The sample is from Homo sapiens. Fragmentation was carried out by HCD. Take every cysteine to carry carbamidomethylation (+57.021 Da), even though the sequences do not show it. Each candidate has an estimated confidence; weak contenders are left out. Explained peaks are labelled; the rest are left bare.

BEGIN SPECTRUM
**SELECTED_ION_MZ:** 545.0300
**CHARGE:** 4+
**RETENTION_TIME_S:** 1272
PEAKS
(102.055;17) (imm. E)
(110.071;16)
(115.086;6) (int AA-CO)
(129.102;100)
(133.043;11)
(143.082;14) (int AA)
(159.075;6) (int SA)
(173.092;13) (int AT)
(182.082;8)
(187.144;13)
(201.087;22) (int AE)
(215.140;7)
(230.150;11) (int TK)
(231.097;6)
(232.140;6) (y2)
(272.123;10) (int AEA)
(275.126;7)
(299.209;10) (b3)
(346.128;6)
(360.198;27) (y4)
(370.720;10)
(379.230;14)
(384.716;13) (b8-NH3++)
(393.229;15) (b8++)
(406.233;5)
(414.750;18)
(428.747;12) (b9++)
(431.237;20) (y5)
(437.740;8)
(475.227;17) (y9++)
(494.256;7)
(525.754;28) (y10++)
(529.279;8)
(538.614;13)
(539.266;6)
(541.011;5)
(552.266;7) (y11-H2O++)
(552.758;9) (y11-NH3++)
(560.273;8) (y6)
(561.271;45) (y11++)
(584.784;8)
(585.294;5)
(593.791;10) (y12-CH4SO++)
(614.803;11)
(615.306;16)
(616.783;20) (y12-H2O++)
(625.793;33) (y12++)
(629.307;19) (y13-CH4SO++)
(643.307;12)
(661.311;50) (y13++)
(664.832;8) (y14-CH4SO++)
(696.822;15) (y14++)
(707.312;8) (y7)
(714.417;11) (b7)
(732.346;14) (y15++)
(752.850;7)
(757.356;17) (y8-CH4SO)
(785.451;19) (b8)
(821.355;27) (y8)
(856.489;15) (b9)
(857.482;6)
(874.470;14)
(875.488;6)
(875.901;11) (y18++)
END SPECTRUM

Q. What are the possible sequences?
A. KAVKSAEAAAEATKNM(ox)EAGAGR, confident